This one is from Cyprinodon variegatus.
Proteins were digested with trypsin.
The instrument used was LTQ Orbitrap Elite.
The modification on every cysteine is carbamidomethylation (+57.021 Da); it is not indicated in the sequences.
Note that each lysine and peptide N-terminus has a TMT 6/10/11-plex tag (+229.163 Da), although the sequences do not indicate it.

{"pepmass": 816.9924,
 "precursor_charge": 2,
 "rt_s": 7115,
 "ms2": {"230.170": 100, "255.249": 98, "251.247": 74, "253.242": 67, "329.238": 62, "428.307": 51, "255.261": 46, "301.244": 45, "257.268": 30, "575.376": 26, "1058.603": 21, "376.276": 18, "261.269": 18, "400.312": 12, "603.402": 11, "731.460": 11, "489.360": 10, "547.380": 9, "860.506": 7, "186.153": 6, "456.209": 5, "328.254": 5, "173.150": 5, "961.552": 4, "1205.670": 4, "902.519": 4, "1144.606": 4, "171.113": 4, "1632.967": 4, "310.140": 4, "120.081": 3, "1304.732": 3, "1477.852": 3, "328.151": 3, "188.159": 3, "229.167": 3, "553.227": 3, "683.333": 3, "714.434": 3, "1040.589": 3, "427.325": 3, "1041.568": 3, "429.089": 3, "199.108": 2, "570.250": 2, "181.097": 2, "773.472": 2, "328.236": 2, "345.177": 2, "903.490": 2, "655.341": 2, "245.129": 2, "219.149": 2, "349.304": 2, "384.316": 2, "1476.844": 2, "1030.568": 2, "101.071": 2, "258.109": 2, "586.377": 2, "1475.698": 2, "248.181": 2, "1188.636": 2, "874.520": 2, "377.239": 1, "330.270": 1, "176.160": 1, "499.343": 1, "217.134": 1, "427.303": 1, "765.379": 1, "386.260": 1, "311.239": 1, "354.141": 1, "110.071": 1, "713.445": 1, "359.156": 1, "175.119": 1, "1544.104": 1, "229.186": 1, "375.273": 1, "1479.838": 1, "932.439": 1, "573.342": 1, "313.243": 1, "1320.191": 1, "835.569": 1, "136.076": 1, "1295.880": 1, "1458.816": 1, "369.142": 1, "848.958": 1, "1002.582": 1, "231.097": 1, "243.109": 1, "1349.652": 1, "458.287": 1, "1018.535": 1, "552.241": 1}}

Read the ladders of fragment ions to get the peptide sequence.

A precursor at m/z 816.9924 with charge 2+ means a neutral mass of 1631.970 Da.

y ions read from the C-terminal end; the starting point is water plus a proton (19.018):
y1 376.276: +357.258 = K(+229.16)
y2 489.360: +113.084 = L/I
y3 603.402: +114.042 = N
y4 731.460: +128.058 = Q
y5 860.506: +129.046 = E
y6 961.552: +101.046 = T
y7 1058.603: +97.051 = P
y8 1205.670: +147.067 = F
y9 1304.732: +99.062 = V
The gap from the last y ion to the whole peptide (MH+) is 328.25, which corresponds to V with the terminal +229.16

With a proton (1.007) as the starting point, the b ladder from the N-terminus reads:
b1 329.238: +328.231 = V with the terminal +229.16
b2 428.307: +99.069 = V
b3 575.376: +147.069 = F
b5 773.472: +198.096 = a gap, perhaps P + T
b6 902.519: +129.047 = E
b7 1030.568: +128.049 = Q
MH+ minus water minus the last b ion: 584.40 = a gap, left open

The spectrum is assigned to VVFPTEQNLK, calculated mass 1631.965 Da. Note that the steps do not separate L from I.

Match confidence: 99%
Fragment assignments: {"immonium Q": 101.071, "immonium F": 120.081, "tag ion": 230.170, "a1": 301.244, "int. PTE-H2O": 310.140, "int. PTE": 328.151, "b1": 329.238, "int. TEQ": 359.156, "y1": 376.276, "a2": 400.312, "b2": 428.307, "int. PTEQ": 456.209, "y2": 489.360, "a3": 547.380, "int. PTEQN": 570.250, "b3": 575.376, "y3-NH3": 586.377, "y3": 603.402, "int. PTEQNL": 683.333, "y4-NH3": 714.434, "y4": 731.460, "b5": 773.472, "y5": 860.506, "a6": 874.520, "b6": 902.519, "y6": 961.552, "a7": 1002.582, "b7": 1030.568, "y7-H2O": 1040.589, "y7-NH3": 1041.568, "y7": 1058.603, "y8-NH3": 1188.636, "y8": 1205.670, "y9": 1304.732, "precursor": 1632.967}